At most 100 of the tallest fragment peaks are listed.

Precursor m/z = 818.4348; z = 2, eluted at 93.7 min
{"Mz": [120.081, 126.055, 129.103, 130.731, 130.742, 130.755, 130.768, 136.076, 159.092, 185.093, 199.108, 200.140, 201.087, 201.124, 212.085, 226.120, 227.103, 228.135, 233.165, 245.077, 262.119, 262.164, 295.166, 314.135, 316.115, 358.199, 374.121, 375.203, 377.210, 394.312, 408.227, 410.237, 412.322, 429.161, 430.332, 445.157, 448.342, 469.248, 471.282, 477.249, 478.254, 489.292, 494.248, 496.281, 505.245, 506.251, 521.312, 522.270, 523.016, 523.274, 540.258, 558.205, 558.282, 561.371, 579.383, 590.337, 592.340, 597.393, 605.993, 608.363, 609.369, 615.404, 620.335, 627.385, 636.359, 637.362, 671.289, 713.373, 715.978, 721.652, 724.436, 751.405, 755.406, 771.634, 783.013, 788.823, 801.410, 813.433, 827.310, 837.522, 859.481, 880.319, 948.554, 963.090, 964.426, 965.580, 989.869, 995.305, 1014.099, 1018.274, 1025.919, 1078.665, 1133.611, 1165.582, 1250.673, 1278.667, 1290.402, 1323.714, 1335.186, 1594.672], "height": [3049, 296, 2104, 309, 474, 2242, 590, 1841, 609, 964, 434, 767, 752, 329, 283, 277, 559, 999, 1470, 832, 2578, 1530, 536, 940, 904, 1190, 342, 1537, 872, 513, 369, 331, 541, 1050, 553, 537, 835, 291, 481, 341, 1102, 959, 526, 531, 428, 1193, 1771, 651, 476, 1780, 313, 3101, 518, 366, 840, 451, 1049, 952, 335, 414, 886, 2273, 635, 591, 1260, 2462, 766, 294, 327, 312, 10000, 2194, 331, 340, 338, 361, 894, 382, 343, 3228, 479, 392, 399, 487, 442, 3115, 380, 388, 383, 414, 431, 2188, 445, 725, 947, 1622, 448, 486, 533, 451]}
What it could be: {"(+42.01)-AAEDELQLPRLPEL": "near certain, 99%"}
Mods: acetylation on the N-terminus
Error: +2.1 ppm
Explained intensity: 35%
Backbone bonds with an ion: 10 of 13
Protein match: Immunoglobulin-binding protein 1 (IGBP1, P78318)
Location: 2-15
Taxon: Homo sapiens
Neutral mass: 1634.855 Da
Peaks accounted for: 358.199 -> y3; 471.282 -> y4; 627.385 -> y5; 724.436 -> y6; 837.522 -> y7; 965.580 -> y8; 1078.665 -> y9; 185.093 -> b2; 314.135 -> b3; 429.161 -> b4; 558.205 -> b5; 671.289 -> b6; 1165.582 -> b10; 1278.667 -> b11; 609.369 -> y5-H2O; 948.554 -> y8-NH3; 1250.673 -> a11; 316.115 -> internal AED; 374.121 -> internal EDE; 445.157 -> internal AEDE

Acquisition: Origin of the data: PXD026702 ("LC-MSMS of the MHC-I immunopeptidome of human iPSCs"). The origin of the sample is Homo sapiens. Cell pellets lysed in detergent buffer, MHC-I complexes immunoprecipitated with W6/32 beads, acid-eluted, peptides desalted on C18 stage tips; nanoLC C18 (56 or 106 min gradient) on Q Exactive HF, positive mode, top-20 DDA. These are peptides measured without any protease digest. The experiment used Q Exactive HF as its mass spectrometer.